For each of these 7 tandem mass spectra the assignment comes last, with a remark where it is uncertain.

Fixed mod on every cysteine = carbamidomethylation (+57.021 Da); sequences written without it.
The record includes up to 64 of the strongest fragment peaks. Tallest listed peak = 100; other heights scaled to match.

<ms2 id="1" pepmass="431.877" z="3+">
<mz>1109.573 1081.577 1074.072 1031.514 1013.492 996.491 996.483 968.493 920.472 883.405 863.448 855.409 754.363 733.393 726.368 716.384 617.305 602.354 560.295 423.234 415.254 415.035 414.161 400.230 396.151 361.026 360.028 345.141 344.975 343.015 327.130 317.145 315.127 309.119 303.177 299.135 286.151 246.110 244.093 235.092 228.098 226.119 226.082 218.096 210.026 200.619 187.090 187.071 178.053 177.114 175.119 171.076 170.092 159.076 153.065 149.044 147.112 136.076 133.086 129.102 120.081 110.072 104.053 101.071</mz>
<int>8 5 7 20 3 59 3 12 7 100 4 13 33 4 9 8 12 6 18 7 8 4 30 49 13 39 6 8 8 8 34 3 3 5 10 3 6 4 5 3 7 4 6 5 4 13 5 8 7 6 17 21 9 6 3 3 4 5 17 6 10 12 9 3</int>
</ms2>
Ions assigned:
ion	m/z
imm. Q	101.071
imm. M	104.053
imm. H	110.072
imm. F	120.081
y(1)	175.119
a(2)	218.096
y(3)	423.234
y(4)	560.295
y(6)	716.384
y(7)	863.448
y(8)	920.472
y(9)-NH3	1031.514
Ranked matches: {"NMQGFGVHTFR": 0.90}
Backbone bonds with an ion: 6 of 10

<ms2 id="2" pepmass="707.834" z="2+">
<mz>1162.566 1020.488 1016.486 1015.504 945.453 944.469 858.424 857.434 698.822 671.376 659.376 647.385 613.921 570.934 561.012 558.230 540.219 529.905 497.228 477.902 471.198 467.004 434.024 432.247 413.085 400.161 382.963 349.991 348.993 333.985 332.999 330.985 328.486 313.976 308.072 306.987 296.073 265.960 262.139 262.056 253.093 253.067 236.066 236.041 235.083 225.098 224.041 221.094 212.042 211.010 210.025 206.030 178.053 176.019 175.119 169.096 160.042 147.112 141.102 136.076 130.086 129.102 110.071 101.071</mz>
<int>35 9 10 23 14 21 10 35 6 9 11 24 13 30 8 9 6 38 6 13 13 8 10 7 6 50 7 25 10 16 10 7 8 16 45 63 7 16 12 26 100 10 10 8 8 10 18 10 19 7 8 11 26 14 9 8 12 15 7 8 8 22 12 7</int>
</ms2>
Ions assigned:
ion	m/z
imm. H	110.071
y(1)-H2O	129.102
y(1)-NH3	130.086
y(1)	147.112
a(2)	225.098
b(2)-H2O	235.083
b(2)	253.093
y(2)	262.139
b(3)	400.161
y(4)	432.247
b(4)	471.198
b(5)-H2O	540.219
b(5)	558.230
precursor-H2O^2+	698.822
y(9)	857.434
y(10)	944.469
y(11)	1015.504
y(12)	1162.566
Ranked matches: {"DHFASPGAEAAVDK": 0.99}
Backbone bonds with an ion: 7 of 13

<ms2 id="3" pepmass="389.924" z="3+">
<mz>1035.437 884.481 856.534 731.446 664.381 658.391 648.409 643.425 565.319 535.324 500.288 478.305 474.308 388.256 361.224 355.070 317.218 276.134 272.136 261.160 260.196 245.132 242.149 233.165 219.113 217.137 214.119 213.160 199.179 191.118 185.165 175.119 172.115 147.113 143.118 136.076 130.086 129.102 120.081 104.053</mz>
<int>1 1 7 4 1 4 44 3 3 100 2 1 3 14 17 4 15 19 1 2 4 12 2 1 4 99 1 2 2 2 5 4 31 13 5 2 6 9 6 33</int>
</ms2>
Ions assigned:
ion	m/z
y(1)	175.119
a(2)	185.165
b(2)	213.160
y(9)^2+	478.305
y(5)	643.425
y(8)	856.534
Ranked matches: {"LVVGGVNLIKR": 0.75, "VLQRQGILLK": 0.10}
The fragments do not clearly separate these candidates.

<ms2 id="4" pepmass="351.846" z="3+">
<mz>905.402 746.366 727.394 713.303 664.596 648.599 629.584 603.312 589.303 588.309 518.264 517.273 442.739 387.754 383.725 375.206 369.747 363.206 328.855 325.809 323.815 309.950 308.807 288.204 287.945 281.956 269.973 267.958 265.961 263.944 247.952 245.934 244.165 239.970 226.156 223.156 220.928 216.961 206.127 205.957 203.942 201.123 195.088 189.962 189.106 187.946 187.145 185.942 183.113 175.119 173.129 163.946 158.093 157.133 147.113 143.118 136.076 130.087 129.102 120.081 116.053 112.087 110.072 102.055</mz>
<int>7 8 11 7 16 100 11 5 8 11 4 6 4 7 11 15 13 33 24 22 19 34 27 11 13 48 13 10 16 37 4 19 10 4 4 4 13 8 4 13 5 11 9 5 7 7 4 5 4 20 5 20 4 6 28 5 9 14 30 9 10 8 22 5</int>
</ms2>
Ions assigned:
ion	m/z
imm. H	110.072
imm. R-NH3	112.087
imm. Y	136.076
a(2)	143.118
y(1)-NH3	158.093
y(1)	175.119
y(3)^2+	206.127
y(6)	746.366
Ranked matches: {"IGHGYDVHR": 0.85, "something else": 0.15}
Backbone bonds with an ion: 3 of 8

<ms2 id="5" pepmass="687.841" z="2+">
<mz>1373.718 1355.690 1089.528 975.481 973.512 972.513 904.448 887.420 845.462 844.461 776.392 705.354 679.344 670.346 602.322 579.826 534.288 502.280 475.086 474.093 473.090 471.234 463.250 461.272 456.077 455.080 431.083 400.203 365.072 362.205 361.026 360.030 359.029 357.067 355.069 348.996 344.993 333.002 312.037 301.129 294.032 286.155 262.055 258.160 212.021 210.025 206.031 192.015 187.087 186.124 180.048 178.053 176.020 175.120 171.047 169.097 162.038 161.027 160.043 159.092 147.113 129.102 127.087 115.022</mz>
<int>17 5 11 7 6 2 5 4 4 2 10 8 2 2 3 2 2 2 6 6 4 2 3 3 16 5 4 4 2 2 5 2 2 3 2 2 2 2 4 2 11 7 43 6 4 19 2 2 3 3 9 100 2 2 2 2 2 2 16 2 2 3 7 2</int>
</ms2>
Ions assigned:
ion	m/z
y(1)-H2O	129.102
y(1)	147.113
imm. W	159.092
a(2)	258.160
b(2)	286.155
b(3)	400.203
y(5)	463.250
b(4)	471.234
y(6)	534.288
y(8)	705.354
y(9)	776.392
y(10)-NH3	887.420
y(10)	904.448
y(11)	975.481
y(12)	1089.528
Ranked matches: {"VWNAQAGNAGATSK": 0.99}
Backbone bonds with an ion: 8 of 13

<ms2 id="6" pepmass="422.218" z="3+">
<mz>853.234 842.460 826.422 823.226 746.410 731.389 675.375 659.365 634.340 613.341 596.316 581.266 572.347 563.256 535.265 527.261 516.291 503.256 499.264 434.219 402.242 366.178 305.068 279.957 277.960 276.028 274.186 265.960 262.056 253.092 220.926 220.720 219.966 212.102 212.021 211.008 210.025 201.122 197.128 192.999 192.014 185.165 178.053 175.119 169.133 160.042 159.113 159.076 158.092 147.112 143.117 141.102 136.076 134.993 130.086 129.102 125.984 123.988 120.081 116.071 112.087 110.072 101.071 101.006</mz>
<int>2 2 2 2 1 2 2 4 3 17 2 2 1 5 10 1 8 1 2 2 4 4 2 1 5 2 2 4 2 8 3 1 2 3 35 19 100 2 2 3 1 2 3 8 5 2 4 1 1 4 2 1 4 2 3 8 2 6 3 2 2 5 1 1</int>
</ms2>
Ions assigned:
ion	m/z
imm. Q	101.071
imm. H	110.072
imm. R-NH3	112.087
y(1)-NH3	158.092
y(1)	175.119
b(4)^2+	212.102
b(2)	253.092
y(2)	274.186
b(3)	366.178
y(3)	402.242
y(4)-NH3	499.264
y(4)	516.291
b(6)-H2O	563.256
b(6)	581.266
y(5)-NH3	596.316
y(5)	613.341
y(8)	842.460
Ranked matches: {"DHIGGTAPNQVR": 0.99}
Backbone bonds with an ion: 9 of 11

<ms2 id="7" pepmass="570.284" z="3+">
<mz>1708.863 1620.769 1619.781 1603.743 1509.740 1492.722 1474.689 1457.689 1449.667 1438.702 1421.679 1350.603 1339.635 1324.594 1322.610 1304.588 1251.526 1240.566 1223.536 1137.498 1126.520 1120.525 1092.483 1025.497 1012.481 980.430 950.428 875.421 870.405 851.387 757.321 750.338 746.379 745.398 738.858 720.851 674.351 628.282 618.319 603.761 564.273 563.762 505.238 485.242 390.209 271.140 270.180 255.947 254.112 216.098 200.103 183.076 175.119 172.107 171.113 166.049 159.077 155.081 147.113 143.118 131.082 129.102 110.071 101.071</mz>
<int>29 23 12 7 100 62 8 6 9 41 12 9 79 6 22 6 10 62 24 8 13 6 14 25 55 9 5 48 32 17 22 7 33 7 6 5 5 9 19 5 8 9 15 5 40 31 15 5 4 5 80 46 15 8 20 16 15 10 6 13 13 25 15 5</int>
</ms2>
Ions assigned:
ion	m/z
imm. Q	101.071
imm. H	110.071
internal AV-CO	143.118
internal AV	171.113
a(2)	172.107
y(1)	175.119
b(2)-NH3	183.076
b(2)	200.103
internal SQ	216.098
b(3)-NH3	254.112
internal AVV	270.180
b(3)	271.140
y(3)	390.209
y(4)	505.238
y(9)^2+	563.762
y(5)	618.319
y(6)	746.379
y(7)	875.421
y(8)	1012.481
y(9)	1126.520
y(10)-NH3	1223.536
y(10)	1240.566
y(11)-NH3	1322.610
y(11)	1339.635
y(12)-NH3	1421.679
y(12)	1438.702
y(13)-NH3	1492.722
y(13)	1509.740
y(14)-H2O	1619.781
y(14)-NH3	1620.769
Ranked matches: {"AQAVVNNHEQLDSQR": 0.99}
Backbone bonds with an ion: 12 of 14

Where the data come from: Peptides were produced with trypsin as the protease. Fragment m/z values are singly charged equivalents where a charge could be assigned, and as recorded otherwise.